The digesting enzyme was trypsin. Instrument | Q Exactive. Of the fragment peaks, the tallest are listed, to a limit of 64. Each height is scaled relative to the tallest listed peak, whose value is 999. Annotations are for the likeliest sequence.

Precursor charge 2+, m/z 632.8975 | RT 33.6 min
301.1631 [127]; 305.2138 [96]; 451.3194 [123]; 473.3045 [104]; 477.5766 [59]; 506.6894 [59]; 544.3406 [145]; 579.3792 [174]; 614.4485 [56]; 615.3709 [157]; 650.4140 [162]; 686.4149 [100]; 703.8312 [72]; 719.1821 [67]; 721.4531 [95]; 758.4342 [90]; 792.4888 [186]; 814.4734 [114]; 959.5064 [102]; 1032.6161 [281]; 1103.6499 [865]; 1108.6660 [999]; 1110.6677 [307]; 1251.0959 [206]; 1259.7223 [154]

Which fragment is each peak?
y_1 451.3194, y_3 579.3792, y_4 650.4140, y_5 721.4531, y_6 792.4888, b_2 473.3045, b_3 544.3406, b_5 686.4149, b_7 814.4734, tag ion 305.2138

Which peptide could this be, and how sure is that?
[+304.2071]-PAAAAGAK[+304.2071] 85% or another sequence or form 15%

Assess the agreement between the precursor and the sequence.
With a calculated m/z of 632.8971, the error comes to +0.7 ppm.